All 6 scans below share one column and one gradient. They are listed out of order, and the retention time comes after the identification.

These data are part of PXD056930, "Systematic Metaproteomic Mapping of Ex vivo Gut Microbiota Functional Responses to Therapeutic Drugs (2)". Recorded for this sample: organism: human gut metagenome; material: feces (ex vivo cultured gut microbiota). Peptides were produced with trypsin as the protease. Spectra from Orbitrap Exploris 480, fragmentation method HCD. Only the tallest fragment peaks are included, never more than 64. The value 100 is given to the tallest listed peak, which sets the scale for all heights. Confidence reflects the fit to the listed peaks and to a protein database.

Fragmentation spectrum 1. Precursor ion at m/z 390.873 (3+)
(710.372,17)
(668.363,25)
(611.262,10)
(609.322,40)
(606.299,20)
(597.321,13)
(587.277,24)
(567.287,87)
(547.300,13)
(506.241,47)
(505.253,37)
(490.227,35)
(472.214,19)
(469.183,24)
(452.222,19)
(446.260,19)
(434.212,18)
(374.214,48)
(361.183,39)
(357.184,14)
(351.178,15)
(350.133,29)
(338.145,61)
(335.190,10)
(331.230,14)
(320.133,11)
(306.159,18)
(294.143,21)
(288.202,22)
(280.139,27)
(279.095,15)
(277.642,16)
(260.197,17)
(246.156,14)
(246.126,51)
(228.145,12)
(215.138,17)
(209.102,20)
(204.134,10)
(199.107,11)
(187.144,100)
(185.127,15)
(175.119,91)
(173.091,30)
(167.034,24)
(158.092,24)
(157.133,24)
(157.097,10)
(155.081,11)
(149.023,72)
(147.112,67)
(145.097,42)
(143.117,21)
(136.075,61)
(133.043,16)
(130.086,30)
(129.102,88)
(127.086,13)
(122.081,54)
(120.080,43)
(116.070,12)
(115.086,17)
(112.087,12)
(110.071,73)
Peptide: AAHATITMQAR - 0.99
Annotated peaks: {"y1 +R": 175.119, "y2 +A": 246.156, "y3 +Q": 374.214, "y4 +M": 505.253, "y5 +T": 606.299, "b3 +AAH": 280.139, "b4 +A": 351.178, "b5 +T": 452.222, "y1-NH3": 158.092, "y2-H2O": 228.145, "y3-NH3": 357.184, "b5-H2O": 434.212, "b6-H2O": 547.300, "a2": 115.086, "immonium H": 110.071, "immonium R-NH3": 112.087}
Apparently also in the isolation window: AEHMIPEGER, 3+, precursor 390.19. Ions: b3 338.145, y3 361.183, b4 469.183, y4 490.227, y5 587.277
Eluted at 14.1 min

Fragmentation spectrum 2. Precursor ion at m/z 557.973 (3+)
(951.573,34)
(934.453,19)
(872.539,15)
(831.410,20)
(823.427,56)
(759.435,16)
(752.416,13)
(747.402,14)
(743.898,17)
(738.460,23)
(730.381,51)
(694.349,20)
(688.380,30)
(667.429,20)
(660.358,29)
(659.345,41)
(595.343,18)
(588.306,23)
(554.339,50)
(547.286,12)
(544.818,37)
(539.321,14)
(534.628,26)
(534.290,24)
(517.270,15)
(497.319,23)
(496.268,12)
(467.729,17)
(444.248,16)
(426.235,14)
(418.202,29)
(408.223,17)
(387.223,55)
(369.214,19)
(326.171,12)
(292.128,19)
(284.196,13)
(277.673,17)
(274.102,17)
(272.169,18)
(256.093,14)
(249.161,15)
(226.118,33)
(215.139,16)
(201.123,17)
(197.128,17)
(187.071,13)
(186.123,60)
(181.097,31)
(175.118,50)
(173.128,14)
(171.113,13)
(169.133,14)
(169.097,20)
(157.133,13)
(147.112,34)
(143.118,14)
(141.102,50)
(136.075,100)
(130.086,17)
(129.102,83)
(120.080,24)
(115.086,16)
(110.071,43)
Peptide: APQWTHGGVALGPKPR - 0.99
Annotated peaks: {"y1 +R": 175.118, "y2 +P": 272.169, "y4 +PK": 497.319, "y4++": 249.161, "y5 +G": 554.339, "y5++": 277.673, "y6 +L": 667.429, "y7 +A": 738.460, "y10 +GGV": 951.573, "y11++ +H": 544.818, "y12++ +T": 595.343, "y13++ +W": 688.380, "y14++ +Q": 752.416, "y15+++ +P": 534.290, "b2 +AP": 169.097, "b9": 934.453, "b9++": 467.729, "b12++ +ALG": 588.306, "y14-NH3++": 743.898, "a2": 141.102, "int VAL": 284.196, "immonium H": 110.071, "y15+++ M+1": 534.628}
Eluted at 23.8 min

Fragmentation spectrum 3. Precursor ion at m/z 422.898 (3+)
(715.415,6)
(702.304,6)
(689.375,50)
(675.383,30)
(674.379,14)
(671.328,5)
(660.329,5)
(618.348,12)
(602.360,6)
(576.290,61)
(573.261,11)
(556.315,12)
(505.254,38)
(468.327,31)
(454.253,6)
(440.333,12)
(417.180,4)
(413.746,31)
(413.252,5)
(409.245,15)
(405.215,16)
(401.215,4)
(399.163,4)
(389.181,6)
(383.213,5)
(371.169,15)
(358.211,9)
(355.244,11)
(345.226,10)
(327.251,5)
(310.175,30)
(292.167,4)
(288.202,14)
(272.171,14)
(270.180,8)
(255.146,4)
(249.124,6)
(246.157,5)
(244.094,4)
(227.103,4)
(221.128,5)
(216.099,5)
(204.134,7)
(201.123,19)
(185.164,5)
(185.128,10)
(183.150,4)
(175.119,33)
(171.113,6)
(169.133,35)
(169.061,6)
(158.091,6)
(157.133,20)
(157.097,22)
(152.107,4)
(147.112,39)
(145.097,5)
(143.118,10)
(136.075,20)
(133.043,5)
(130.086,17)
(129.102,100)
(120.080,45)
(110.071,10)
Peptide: RVVLPEGDEPR - 0.99
Annotated peaks: {"y1 +R": 175.119, "y2 +P": 272.171, "y3 +E": 401.215, "y5 +GD": 573.261, "y6 +E": 702.304, "b3 +RVV": 355.244, "b4 +L": 468.327, "y1-NH3": 158.091, "y2-NH3": 255.146, "b2-NH3++": 120.080, "a3": 327.251, "a4": 440.333}
Eluted at 19.2 min

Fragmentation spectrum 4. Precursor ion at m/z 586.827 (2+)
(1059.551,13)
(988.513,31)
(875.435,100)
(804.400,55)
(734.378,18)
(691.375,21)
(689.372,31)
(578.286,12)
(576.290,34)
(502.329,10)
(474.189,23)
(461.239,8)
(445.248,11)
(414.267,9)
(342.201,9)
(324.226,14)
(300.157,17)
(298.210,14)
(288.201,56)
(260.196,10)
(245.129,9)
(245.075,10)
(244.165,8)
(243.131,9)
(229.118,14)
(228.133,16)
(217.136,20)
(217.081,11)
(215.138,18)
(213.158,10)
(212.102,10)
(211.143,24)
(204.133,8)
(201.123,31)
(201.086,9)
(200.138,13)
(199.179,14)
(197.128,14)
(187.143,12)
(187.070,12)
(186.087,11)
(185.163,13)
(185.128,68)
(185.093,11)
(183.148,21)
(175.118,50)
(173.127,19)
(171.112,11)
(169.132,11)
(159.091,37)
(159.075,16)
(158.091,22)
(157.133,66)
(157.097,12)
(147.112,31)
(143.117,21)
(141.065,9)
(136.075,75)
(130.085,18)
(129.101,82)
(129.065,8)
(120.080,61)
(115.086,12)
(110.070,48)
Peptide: LAIADIMQAAR - 0.99
Annotated peaks: {"y1 +R": 175.118, "y4 +QAA": 445.248, "y5 +M": 576.290, "y6 +I": 689.372, "y7 +D": 804.400, "y8 +A": 875.435, "y9 +I": 988.513, "y10 +A": 1059.551, "b2 +LA": 185.128, "b3 +I": 298.210, "y1-NH3": 158.091, "a2": 157.133}
Eluted at 43.4 min

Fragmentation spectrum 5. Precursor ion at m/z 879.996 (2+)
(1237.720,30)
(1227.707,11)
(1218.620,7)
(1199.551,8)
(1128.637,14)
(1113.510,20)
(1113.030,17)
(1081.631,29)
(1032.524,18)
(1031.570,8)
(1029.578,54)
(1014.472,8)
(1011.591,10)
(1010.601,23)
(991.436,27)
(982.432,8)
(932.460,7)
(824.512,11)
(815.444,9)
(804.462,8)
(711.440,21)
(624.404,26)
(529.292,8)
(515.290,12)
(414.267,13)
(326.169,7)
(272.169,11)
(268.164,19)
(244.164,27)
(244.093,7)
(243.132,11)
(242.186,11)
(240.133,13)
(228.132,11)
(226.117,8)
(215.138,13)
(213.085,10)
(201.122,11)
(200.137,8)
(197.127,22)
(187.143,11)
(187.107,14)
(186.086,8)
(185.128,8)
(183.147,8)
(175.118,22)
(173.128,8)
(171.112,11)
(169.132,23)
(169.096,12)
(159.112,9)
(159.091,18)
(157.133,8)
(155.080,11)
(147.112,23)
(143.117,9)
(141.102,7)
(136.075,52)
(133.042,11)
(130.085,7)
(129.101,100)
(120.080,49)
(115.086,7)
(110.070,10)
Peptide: YSTGIGVAWISPLGPLK - 0.99
Annotated peaks: {"y1 +K": 147.112, "y4 +GPL": 414.267, "y6 +PL": 624.404, "y7 +S": 711.440, "y8 +I": 824.512, "y9 +W": 1010.601, "y10 +A": 1081.631, "y12 +GV": 1237.720, "y1-H2O": 129.101, "y1-NH3": 130.085, "y2-H2O": 242.186, "int GIG": 228.132, "int PLG": 268.164, "immonium Y": 136.075, "immonium W": 159.091}
Eluted at 53.4 min

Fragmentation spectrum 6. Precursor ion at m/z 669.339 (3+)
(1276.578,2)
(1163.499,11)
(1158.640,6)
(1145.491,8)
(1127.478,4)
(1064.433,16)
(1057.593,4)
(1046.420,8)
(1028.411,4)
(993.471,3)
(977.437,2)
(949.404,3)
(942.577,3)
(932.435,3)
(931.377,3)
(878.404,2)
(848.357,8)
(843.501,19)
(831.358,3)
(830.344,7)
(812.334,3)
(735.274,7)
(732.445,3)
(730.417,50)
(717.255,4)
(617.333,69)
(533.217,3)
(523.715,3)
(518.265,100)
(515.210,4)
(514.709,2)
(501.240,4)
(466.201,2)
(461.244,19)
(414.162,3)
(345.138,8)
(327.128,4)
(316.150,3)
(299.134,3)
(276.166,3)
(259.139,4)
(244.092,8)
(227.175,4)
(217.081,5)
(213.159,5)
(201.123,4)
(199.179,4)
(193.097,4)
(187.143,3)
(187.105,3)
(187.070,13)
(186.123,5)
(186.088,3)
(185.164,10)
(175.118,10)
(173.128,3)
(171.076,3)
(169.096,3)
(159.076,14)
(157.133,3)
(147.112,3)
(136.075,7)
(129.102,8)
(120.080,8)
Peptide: DAGTSTSDITDVILVGGQTR - 0.99
Annotated peaks: {"y1 +R": 175.118, "y2 +T": 276.166, "y4 +GQ": 461.244, "y5 +G": 518.265, "y6 +V": 617.333, "y7 +L": 730.417, "y8 +I": 843.501, "y10 +DV": 1057.593, "y11 +T": 1158.640, "b2 +DA": 187.070, "b3 +G": 244.092, "b4 +T": 345.138, "b6 +ST": 533.217, "b8 +SD": 735.274, "b9 +I": 848.357, "b10 +T": 949.404, "b11 +D": 1064.433, "b12 +V": 1163.499, "b13 +I": 1276.578, "y2-NH3": 259.139, "y5-NH3": 501.240, "b4-H2O": 327.128, "b5-H2O": 414.162, "b6-H2O": 515.210, "b9-H2O": 830.344, "b11-H2O": 1046.420, "b12-H2O": 1145.491, "a2": 159.076, "int VI-CO": 185.164, "int GQ": 186.088, "int IL-CO": 199.179, "int VI": 213.159, "int TD": 217.081, "int IL": 227.175, "int SDI": 316.150}
Eluted at 41.7 min